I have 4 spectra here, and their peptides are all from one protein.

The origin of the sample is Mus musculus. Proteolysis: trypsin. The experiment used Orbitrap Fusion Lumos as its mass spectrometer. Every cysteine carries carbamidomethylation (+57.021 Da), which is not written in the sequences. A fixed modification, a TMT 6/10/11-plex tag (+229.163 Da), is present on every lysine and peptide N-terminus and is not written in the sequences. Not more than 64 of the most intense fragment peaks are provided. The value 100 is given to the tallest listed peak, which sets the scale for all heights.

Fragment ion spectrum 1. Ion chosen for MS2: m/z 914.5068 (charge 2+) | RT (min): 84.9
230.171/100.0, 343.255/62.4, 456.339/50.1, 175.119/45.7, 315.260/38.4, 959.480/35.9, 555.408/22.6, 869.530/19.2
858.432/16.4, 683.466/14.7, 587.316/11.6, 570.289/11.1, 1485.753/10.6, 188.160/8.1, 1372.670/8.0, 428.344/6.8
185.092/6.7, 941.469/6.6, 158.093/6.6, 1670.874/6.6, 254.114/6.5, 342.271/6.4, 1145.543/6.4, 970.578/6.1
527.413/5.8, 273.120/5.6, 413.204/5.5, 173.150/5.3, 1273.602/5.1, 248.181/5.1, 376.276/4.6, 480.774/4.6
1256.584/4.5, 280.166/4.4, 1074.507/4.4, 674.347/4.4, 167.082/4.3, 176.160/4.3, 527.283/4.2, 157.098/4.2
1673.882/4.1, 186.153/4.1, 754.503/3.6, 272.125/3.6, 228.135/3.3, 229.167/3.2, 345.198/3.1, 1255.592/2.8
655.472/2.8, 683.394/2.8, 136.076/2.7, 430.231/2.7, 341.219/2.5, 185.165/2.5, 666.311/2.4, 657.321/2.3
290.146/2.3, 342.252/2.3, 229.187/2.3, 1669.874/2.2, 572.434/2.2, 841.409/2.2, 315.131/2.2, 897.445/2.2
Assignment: ILVQADTPSSPSIDR
Match confidence: almost certain, 99%
Annotated peaks:
230.171/100.0 intact tag, 343.255/62.4 b_1, 456.339/50.1 b_2, 175.119/45.7 y_1, 315.260/38.4 a_1, 959.480/35.9 y_9, 555.408/22.6 b_3, 869.530/19.2 b_6
858.432/16.4 y_8, 683.466/14.7 b_4, 587.316/11.6 y_5, 570.289/11.1 y_5-NH3, 1485.753/10.6 y_14, 188.160/8.1 none, 1372.670/8.0 y_13, 428.344/6.8 a_2
185.092/6.7 PS internal, 941.469/6.6 y_9-H2O, 158.093/6.6 y_1-NH3, 1670.874/6.6 none, 254.114/6.5 PSS-H2O internal, 342.271/6.4 none, 1145.543/6.4 y_11, 970.578/6.1 b_7
527.413/5.8 a_3, 273.120/5.6 y_2-NH3, 413.204/5.5 PSID internal, 173.150/5.3 none, 1273.602/5.1 y_12, 248.181/5.1 none, 376.276/4.6 none, 480.774/4.6 none
1256.584/4.5 y_12-NH3, 280.166/4.4 none, 1074.507/4.4 y_10, 674.347/4.4 y_6, 167.082/4.3 PS-H2O internal, 176.160/4.3 none, 527.283/4.2 none, 157.098/4.2 PS-CO internal
1673.882/4.1 none, 186.153/4.1 none, 754.503/3.6 b_5, 272.125/3.6 PSS internal, 228.135/3.3 VQ internal, 229.167/3.2 none, 345.198/3.1 none, 1255.592/2.8 y_12-H2O
655.472/2.8 a_4, 683.394/2.8 none, 136.076/2.7 none, 430.231/2.7 none, 341.219/2.5 LVQ internal, 185.165/2.5 none, 666.311/2.4 none, 657.321/2.3 y_6-NH3
290.146/2.3 y_2, 342.252/2.3 none, 229.187/2.3 none, 1669.874/2.2 none, 572.434/2.2 none, 841.409/2.2 y_8-NH3, 315.131/2.2 QAD internal, 897.445/2.2 none

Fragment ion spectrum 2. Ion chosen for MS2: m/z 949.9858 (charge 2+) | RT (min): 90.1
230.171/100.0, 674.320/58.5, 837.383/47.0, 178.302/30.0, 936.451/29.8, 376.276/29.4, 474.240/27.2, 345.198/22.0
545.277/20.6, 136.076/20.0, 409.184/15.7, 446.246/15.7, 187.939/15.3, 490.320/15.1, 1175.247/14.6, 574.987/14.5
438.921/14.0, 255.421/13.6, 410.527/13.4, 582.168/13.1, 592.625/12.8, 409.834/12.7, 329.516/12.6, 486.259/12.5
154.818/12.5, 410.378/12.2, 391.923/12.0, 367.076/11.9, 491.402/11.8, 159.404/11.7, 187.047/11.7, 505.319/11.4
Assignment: DEAEYVCIAENK
Match confidence: almost certain, 99%
Annotated peaks:
230.171/100.0 intact tag, 674.320/58.5 b_4, 837.383/47.0 b_5, 178.302/30.0 none, 936.451/29.8 b_6, 376.276/29.4 y_1, 474.240/27.2 b_2, 345.198/22.0 b_1
545.277/20.6 b_3, 136.076/20.0 Y immonium, 409.184/15.7 none, 446.246/15.7 a_2, 187.939/15.3 none, 490.320/15.1 y_2, 1175.247/14.6 none, 574.987/14.5 none
438.921/14.0 none, 255.421/13.6 none, 410.527/13.4 none, 582.168/13.1 none, 592.625/12.8 none, 409.834/12.7 none, 329.516/12.6 none, 486.259/12.5 none
154.818/12.5 none, 410.378/12.2 none, 391.923/12.0 none, 367.076/11.9 none, 491.402/11.8 none, 159.404/11.7 none, 187.047/11.7 none, 505.319/11.4 none

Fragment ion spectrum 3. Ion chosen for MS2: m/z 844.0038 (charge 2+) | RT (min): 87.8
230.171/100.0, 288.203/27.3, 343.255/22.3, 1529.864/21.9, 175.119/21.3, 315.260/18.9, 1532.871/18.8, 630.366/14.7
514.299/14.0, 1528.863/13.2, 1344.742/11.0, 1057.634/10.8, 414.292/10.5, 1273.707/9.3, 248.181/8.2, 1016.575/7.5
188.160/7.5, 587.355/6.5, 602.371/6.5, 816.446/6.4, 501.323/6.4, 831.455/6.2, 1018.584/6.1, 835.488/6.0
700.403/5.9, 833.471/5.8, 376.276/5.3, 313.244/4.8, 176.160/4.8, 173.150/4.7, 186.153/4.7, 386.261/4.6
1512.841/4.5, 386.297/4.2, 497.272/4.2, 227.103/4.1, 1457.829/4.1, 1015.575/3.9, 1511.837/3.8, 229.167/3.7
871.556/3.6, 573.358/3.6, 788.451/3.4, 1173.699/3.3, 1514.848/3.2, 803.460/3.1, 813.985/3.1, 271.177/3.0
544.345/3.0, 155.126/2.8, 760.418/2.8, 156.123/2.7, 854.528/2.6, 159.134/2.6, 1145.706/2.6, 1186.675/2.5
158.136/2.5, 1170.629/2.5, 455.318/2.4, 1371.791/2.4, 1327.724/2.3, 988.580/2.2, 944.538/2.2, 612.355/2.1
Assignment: LASEWKPEIR
Match confidence: almost certain, 99%
Annotated peaks:
230.171/100.0 intact tag, 288.203/27.3 y_2, 343.255/22.3 b_1, 1529.864/21.9 none, 175.119/21.3 y_1, 315.260/18.9 a_1, 1532.871/18.8 none, 630.366/14.7 b_4
514.299/14.0 y_4, 1528.863/13.2 none, 1344.742/11.0 y_9, 1057.634/10.8 y_6, 414.292/10.5 b_2, 1273.707/9.3 y_8, 248.181/8.2 none, 1016.575/7.5 none
188.160/7.5 none, 587.355/6.5 b_6++, 602.371/6.5 a_4, 816.446/6.4 b_5, 501.323/6.4 b_3, 831.455/6.2 none, 1018.584/6.1 none, 835.488/6.0 prec-NH3++
700.403/5.9 b_8++, 833.471/5.8 none, 376.276/5.3 none, 313.244/4.8 none, 176.160/4.8 none, 173.150/4.7 none, 186.153/4.7 none, 386.261/4.6 none
1512.841/4.5 none, 386.297/4.2 a_2, 497.272/4.2 y_4-NH3, 227.103/4.1 PE internal, 1457.829/4.1 none, 1015.575/3.9 none, 1511.837/3.8 none, 229.167/3.7 none
871.556/3.6 y_5, 573.358/3.6 none, 788.451/3.4 a_5, 1173.699/3.3 b_6, 1514.848/3.2 none, 803.460/3.1 none, 813.985/3.1 none, 271.177/3.0 y_2-NH3
544.345/3.0 WK internal, 155.126/2.8 none, 760.418/2.8 SEWK internal, 156.123/2.7 none, 854.528/2.6 y_5-NH3, 159.134/2.6 none, 1145.706/2.6 a_6, 1186.675/2.5 y_7
158.136/2.5 none, 1170.629/2.5 none, 455.318/2.4 KP internal, 1371.791/2.4 none, 1327.724/2.3 y_9-NH3, 988.580/2.2 none, 944.538/2.2 none, 612.355/2.1 b_4-H2O

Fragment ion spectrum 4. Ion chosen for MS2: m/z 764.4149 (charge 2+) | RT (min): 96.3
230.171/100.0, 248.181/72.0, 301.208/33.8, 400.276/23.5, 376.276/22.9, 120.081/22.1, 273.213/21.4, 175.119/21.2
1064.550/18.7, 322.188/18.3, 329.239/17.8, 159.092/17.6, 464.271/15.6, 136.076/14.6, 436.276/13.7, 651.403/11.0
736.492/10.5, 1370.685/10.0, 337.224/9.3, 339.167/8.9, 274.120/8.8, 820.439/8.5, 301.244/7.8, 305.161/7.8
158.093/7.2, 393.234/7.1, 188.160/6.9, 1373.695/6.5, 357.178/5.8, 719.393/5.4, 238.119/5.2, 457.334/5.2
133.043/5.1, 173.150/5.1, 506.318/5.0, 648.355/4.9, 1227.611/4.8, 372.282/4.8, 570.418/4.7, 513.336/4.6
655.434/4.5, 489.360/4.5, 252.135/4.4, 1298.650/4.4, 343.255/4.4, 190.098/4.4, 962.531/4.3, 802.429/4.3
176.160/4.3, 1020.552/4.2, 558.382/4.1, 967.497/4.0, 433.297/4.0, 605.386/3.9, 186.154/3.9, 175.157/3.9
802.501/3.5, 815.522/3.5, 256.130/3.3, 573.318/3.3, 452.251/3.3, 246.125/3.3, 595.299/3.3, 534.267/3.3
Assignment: AYPSATISWFR
Match confidence: almost certain, 99%
Annotated peaks:
230.171/100.0 intact tag, 248.181/72.0 none, 301.208/33.8 b_1, 400.276/23.5 none, 376.276/22.9 none, 120.081/22.1 F immonium, 273.213/21.4 a_1, 175.119/21.2 y_1
1064.550/18.7 y_9, 322.188/18.3 y_2, 329.239/17.8 none, 159.092/17.6 W immonium, 464.271/15.6 b_2, 136.076/14.6 Y immonium, 436.276/13.7 a_2, 651.403/11.0 none
736.492/10.5 none, 1370.685/10.0 none, 337.224/9.3 none, 339.167/8.9 none, 274.120/8.8 none, 820.439/8.5 b_6, 301.244/7.8 none, 305.161/7.8 y_2-NH3
158.093/7.2 y_1-NH3, 393.234/7.1 none, 188.160/6.9 none, 1373.695/6.5 none, 357.178/5.8 PSAT internal, 719.393/5.4 b_5, 238.119/5.2 PSA-H2O internal, 457.334/5.2 none
133.043/5.1 none, 173.150/5.1 none, 506.318/5.0 none, 648.355/4.9 b_4, 1227.611/4.8 y_10, 372.282/4.8 none, 570.418/4.7 none, 513.336/4.6 none
655.434/4.5 none, 489.360/4.5 none, 252.135/4.4 none, 1298.650/4.4 none, 343.255/4.4 none, 190.098/4.4 none, 962.531/4.3 none, 802.429/4.3 b_6-H2O
176.160/4.3 none, 1020.552/4.2 b_8, 558.382/4.1 none, 967.497/4.0 y_8, 433.297/4.0 none, 605.386/3.9 none, 186.154/3.9 none, 175.157/3.9 none
802.501/3.5 none, 815.522/3.5 none, 256.130/3.3 PSA internal, 573.318/3.3 none, 452.251/3.3 none, 246.125/3.3 none, 595.299/3.3 y_4, 534.267/3.3 ISWF internal

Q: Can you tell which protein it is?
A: Neural cell adhesion molecule 1 (Ncam1, P13595).

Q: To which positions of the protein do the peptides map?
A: DEAEYVCIAENK (282-293), AYPSATISWFR (431-441), ILVQADTPSSPSIDR (494-508), LASEWKPEIR (642-651).

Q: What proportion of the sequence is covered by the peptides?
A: Covered residues: 48/1115 (4%).